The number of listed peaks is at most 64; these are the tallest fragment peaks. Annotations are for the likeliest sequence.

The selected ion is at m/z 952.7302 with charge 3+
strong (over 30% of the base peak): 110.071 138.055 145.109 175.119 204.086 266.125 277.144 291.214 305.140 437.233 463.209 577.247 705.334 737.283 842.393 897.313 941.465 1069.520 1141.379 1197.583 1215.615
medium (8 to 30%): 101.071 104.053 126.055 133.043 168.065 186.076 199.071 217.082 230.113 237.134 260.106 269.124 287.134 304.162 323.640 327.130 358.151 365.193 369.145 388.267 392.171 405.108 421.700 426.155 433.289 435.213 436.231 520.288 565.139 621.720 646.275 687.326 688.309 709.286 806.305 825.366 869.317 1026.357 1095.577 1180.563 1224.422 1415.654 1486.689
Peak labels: 175.119 -> y1+ +R, 304.162 -> y2+ +E, 705.334 -> y5+ +QC(+57.02)I, 842.393 -> y6+ +H, 421.700 -> y6++, 941.465 -> y7+ +V, 1069.520 -> y8+ +Q, 1197.583 -> y9+ +Q, 1415.654 -> y11+ +SM, 1486.689 -> y12+ +A, 305.140 -> b1+ +(+144.10)-C(+57.02), 392.171 -> b2+ +S, 463.209 -> b3+ +A, 577.247 -> b4+ +N, 737.283 -> b5+ +C(+57.02), 897.313 -> b6+ +C(+57.02), 1026.357 -> b7+ +E, 1141.379 -> b8+ +D, 287.134 -> y2-NH3+, 687.326 -> y5-H2O+, 688.309 -> y5-NH3+, 825.366 -> y6-NH3+, 1180.563 -> y9-NH3+, 1224.422 -> b9-H2O+, 277.144 -> a1+, 435.213 -> a3+, 709.286 -> a5+, 869.317 -> a6+, 199.071 -> int. DT-H2O, 217.082 -> int. DT, 230.113 -> int. TQ, 237.134 -> int. VH, 260.106 -> int. MQ, 266.125 -> int. HQ, 365.193 -> int. QVH, 405.108 -> int. C(+57.02)ED, 426.155 -> int. HQC(+57.02), 565.139 -> int. C(+57.02)C(+57.02)ED, 101.071 -> Q immonium, 104.053 -> M immonium, 110.071 -> H immonium, 133.043 -> C(cam) immonium, 145.109 -> cleaved tag
Possible sequences:
1. (+144.10)-C(+57.02)SANC(+57.02)C(+57.02)EDTQASMQQVHQC(+57.02)IER: 99%
Theoretical neutral mass: 2855.1635 Da | Mass error: +1.8 ppm | Matched intensity: 69% | Source protein: Protein FAM136A (Fam136a, Q9CR98)

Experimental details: The sample was taken from Mus musculus. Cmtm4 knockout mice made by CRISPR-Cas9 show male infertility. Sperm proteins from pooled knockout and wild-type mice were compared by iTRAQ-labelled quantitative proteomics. The sample: material: sperm; itraq mix: Cmtm4 knockout and wild type. The proteins had been digested by trypsin. The measurements were made on Q Exactive.